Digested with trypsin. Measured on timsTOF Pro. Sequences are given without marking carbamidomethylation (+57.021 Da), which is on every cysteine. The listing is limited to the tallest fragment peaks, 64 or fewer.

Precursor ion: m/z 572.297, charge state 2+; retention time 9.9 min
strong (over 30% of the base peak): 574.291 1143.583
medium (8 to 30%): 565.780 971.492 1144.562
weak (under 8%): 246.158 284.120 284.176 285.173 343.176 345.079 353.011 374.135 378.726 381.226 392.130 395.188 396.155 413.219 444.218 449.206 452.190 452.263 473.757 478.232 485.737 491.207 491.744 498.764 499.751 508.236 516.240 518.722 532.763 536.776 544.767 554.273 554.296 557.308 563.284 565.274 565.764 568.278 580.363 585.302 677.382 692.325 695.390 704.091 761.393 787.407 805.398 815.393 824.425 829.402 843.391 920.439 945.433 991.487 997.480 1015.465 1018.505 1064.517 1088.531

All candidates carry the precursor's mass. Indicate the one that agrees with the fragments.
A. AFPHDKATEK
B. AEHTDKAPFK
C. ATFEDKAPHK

Which one? C, ATFEDKAPHK.

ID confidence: almost certain
Fragment assignments: y2 = 284.18; y3 = 381.23; b4 = 449.21; y4 = 452.26; y9++ = 536.78; precursor-H2O++ = 563.28; y5 = 580.36; y6-H2O = 677.38; b6 = 692.33; y6 = 695.39; y7 = 824.43; b8-NH3 = 843.39; y8 = 971.49; b9 = 997.48; precursor = 1143.58